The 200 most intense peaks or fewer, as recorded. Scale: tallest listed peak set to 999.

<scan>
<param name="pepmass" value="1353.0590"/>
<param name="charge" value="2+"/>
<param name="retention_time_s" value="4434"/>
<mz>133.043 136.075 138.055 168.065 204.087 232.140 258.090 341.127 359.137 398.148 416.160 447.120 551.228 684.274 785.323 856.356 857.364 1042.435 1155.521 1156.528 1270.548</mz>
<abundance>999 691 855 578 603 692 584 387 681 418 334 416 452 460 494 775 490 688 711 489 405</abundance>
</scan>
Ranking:
- C(+57.02)PTGYTGYFC(+57.02)DLDLWATC(+57.02)YEGR, 90%
Modifications: carbamidomethylation on C1, carbamidomethylation on C10 and carbamidomethylation on C18
Theoretical neutral mass: 2704.1032 Da
Precursor mass error: +0.1 ppm
Matched intensity: 76%
Cleavages seen: 10 of 21
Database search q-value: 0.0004
Protein: Coagulation factor XII (F12, Q80YC5)
Protein positions: 200-221
Precursor neutral mass: 2704.103 Da
Matched peaks: 133.043 -> a1; 136.075 -> imm Y; 232.140 -> y2; 258.090 -> b2; 341.127 -> b3-H2O; 359.137 -> b3; 398.148 -> b4-H2O; 416.160 -> b4; 684.274 -> y5; 785.323 -> y6; 856.356 -> y7; 857.364 -> y7 iso1; 1042.435 -> y8; 1155.521 -> y9; 1156.528 -> y9 iso1; 1270.548 -> y10

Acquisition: Sampled organism(s): Mus musculus. The sample: strain: CD1; material: plasma; extract: heparin-bound fraction; health: normal pancreas. The digestion used trypsin. The peptides were measured on Q Exactive.